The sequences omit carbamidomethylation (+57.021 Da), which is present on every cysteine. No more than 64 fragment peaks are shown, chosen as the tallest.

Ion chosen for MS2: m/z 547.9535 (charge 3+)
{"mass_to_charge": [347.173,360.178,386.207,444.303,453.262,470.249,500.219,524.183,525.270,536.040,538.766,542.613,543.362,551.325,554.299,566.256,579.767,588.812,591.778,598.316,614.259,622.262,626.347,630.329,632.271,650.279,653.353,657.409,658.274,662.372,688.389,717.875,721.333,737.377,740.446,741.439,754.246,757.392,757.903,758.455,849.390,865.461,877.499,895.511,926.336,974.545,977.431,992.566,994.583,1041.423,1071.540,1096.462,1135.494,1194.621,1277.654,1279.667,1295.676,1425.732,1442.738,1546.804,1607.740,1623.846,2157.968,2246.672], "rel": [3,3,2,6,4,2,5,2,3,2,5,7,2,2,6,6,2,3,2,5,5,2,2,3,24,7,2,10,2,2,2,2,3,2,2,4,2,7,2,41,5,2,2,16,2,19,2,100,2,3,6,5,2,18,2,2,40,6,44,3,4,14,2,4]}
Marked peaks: 543.362 = y5 | 657.409 = y6 | 758.455 = y7 | 895.511 = y8 | 992.566 = y9 | 554.299 = y10++ | 1194.621 = y11 | 1295.676 = y12 | 1442.738 = y13 | 757.392 = y14++ | 347.173 = b3 | 650.279 = b6 | 740.446 = y7-H2O | 877.499 = y8-H2O | 974.545 = y9-H2O | 588.812 = y11-H2O++ | 1277.654 = y12-H2O | 632.271 = b6-H2O
Call: QAFTSDPHTNVLVGR, near certain, 99%
Modified residues: none; Monoisotopic mass: 1640.8271 Da; Error: +7.1 ppm; Observed mass: 1640.839 Da

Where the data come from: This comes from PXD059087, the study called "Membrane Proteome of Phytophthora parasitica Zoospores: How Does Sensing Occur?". The sample comes from Phytophthora nicotianae. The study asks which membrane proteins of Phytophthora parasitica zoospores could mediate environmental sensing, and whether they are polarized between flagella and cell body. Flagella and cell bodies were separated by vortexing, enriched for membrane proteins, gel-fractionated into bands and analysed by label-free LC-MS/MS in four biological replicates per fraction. The sample: material: zoospore flagella membrane fraction; time: zoospore stage; medium: V8 liquid medium, then 2% water agar for 7 days, zoospores released in water; extract: membrane-enriched (Mem-PER), SDS-PAGE gel band in-gel tryptic digest. Digestion enzyme: trypsin. The spectra were recorded on timsTOF Pro.